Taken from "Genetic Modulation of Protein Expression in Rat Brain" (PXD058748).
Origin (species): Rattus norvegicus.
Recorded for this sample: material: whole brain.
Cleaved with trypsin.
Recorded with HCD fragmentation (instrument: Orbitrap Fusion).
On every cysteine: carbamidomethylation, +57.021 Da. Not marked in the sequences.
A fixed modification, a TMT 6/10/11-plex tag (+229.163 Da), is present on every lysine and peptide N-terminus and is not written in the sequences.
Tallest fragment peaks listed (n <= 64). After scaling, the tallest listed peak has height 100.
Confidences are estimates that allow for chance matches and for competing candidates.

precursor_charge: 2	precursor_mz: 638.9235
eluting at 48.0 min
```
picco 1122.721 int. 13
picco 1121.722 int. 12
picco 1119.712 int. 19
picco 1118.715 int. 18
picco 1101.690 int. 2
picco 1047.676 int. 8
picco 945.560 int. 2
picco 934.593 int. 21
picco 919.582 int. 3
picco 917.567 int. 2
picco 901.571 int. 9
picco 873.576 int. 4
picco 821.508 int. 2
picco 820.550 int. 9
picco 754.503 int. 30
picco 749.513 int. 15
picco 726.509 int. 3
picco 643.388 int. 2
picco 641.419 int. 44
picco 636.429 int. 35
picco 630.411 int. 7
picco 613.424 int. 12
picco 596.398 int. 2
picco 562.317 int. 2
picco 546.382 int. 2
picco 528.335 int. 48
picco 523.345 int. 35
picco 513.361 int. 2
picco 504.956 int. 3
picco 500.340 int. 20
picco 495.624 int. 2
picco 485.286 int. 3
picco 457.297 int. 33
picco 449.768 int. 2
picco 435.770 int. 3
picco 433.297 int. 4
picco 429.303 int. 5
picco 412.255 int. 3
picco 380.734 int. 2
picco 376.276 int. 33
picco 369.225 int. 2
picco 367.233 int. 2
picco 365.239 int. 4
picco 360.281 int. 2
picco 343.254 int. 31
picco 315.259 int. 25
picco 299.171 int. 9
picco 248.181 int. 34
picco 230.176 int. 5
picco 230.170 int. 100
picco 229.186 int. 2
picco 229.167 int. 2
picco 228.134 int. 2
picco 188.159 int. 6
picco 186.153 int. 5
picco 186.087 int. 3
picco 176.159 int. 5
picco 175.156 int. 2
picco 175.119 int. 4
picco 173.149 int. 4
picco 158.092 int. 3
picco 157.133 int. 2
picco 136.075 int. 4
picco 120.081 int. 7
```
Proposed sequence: LNAILFK - 0.99
Elemental formula: C56[13C]8H107N11[15N]2O13 | Precursor mass error: +0.3 ppm | Share of listed intensity explained: 74% | Protein: Protein diaphanous homolog 1 (Diaph1, F1M775) | Location: 930-936 | Taxon: Rattus norvegicus | Observed mass: 1275.832 Da
Peaks accounted for: 120.081 = F immonium, 158.092 = internal-NA-CO, 186.087 = internal-NA, 230.170 = cleaved tag, 299.171 = internal-NAI, 315.259 = a1, 343.254 = b1, 376.276 = y1, 412.255 = internal-NAIL, 429.303 = a2, 457.297 = b2, 500.340 = a3, 523.345 = y2, 528.335 = b3, 613.424 = a4, 630.411 = precursor-NH3++, 636.429 = y3, 641.419 = b4, 726.509 = a5, 749.513 = y4, 754.503 = b5, 820.550 = y5, 873.576 = a6, 901.571 = b6, 917.567 = y6-NH3, 934.593 = y6